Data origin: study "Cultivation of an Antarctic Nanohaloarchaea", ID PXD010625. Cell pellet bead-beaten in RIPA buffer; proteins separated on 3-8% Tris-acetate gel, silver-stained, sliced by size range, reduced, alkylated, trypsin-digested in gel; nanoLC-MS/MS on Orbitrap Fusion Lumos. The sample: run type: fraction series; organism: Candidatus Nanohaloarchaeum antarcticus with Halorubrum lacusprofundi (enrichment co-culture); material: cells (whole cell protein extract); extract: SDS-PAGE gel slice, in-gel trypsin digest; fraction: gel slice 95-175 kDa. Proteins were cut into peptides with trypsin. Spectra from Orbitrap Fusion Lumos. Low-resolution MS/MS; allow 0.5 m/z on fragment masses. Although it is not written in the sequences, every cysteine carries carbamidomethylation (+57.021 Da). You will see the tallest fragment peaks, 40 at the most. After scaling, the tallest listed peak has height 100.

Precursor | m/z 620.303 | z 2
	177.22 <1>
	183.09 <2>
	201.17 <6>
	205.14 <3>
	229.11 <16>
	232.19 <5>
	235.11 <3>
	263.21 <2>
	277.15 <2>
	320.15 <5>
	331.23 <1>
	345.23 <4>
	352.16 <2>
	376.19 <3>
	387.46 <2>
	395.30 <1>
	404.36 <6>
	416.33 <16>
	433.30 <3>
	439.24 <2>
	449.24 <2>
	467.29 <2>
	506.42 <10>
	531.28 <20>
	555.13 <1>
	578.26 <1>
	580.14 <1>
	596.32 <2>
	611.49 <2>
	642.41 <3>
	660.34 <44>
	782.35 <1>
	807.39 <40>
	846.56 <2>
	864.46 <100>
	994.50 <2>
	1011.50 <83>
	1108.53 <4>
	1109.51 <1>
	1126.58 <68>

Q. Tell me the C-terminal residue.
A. R, that is, arginine.

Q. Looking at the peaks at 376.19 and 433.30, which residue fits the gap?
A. That is a gap of 57.11, so it matches glycine (G) (residue mass 57.02).

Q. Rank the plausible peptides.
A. IDFGFEDALGR
Confidence: confident

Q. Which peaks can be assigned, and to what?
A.
201.17  a2
229.11  b2
232.19  y2
345.23  y3
376.19  b3
404.36  y7++
416.33  y4
433.30  b4
506.42  y9++
531.28  y5
611.49  precursor-H2O++
642.41  y6-H2O
660.34  y6
807.39  y7
864.46  y8
1011.50  y9
1108.53  y10-H2O
1126.58  y10

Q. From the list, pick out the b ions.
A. b2, b3 and b4.

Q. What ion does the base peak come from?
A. m/z 864.46 is identified as y8, representing the last 8 residues (GFEDALGR), charge 1+.